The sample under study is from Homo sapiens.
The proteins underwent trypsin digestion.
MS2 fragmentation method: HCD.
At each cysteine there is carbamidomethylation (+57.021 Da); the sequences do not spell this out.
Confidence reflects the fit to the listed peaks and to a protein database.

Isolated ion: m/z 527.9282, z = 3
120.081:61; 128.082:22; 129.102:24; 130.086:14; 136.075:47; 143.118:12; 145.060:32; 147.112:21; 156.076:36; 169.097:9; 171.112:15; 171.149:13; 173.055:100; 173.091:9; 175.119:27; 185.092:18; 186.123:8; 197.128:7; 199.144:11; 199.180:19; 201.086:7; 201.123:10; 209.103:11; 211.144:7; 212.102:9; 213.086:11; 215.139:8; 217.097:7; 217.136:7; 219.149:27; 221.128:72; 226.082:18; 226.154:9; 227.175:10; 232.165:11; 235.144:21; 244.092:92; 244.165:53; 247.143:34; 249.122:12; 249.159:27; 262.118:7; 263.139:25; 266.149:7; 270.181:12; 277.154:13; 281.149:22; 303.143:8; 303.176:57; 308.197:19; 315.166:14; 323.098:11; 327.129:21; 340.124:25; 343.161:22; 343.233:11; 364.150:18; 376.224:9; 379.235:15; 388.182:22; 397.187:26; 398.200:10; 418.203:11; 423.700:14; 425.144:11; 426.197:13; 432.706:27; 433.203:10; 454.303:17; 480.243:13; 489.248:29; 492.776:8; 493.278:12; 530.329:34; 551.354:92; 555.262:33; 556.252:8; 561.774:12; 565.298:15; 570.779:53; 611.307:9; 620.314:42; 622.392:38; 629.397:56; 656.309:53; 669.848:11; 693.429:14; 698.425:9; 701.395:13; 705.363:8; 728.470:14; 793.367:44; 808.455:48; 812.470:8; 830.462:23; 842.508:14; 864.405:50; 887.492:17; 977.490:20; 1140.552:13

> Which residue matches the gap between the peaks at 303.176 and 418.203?
That is a gap of 115.027, so it matches aspartate (D) (residue mass 115.027).

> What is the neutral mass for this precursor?
It comes to 1580.763 Da, via (m/z − 1.00728) × 3.

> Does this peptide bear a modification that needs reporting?
Yes, specifically carbamylation on the N-terminus.

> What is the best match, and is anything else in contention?
[+43.0058]-EAVVYLAHTHDGAR (0.99)

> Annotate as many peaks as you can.
175.119 is y1 +R, 303.176 is y3 +GA, 418.203 is y4 +D, 555.262 is y5 +H, 656.309 is y6 +T, 793.367 is y7 +H, 397.187 is y7++, 864.405 is y8 +A, 432.706 is y8++, 977.490 is y9 +L, 489.248 is y9++, 1140.552 is y10 +Y, 570.779 is y10++, 620.314 is y11++ +V, 669.848 is y12++ +V, 705.363 is y13++ +A, 173.055 is b1 +[+43.0058]-E, 244.092 is b2 +A, 343.161 is b3 +V, 388.182 is y7-H2O++, 423.700 is y8-H2O++, 480.243 is y9-H2O++, 561.774 is y10-H2O++, 611.307 is y11-H2O++, 226.082 is b2-H2O, 145.060 is a1, 315.166 is a3, 270.181 is internal-AVV, 376.224 is internal-VYL, 136.075 is Imm-Y

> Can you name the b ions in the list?
b1, b2 and b3.

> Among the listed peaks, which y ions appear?
y1, y3, y4, y5, y6, y7, y8, y9, y10, y11, y12 and y13.

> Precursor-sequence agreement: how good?
The mass error is -4.3 ppm, as the calculated m/z is 527.9305.

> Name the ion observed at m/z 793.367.
m/z 793.367 corresponds to y7, i.e. the last 7 residues (HTHDGAR), charge 1+.